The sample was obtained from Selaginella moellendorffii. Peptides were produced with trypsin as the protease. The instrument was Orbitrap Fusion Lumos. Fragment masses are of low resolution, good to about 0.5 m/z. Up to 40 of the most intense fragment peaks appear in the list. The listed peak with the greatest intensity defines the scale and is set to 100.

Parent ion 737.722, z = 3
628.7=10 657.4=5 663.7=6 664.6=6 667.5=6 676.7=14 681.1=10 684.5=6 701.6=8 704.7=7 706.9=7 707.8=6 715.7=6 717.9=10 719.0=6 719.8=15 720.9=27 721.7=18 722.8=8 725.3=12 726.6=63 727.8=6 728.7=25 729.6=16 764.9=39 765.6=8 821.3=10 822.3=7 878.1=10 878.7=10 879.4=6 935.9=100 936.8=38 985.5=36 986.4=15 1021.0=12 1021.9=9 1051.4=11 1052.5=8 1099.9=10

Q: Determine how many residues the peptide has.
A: 21 amino acid residues.

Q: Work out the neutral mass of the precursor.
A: 2210.144 Da, i.e. (m/z − 1.00728) × 3.

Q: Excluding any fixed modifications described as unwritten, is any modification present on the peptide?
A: None.

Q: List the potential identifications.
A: GNAVDNLSNARPVQNNSLLSK
Certainty: 0.99
Alternative assignments: -

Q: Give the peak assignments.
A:
  628.7 y11++
  684.5 b7
  720.9 y13++
  764.9 y14++
  821.3 y15++
  878.1 y16++
  935.9 y17++
  985.5 y18++
  1021.0 y19++

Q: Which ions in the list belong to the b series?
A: b7.

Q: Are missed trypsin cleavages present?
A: Missed sites: 0.

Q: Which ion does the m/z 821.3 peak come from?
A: mz=821.3; ion=y15++; description=the last 15 residues (LSNARPVQNNSLLSK), charge 2+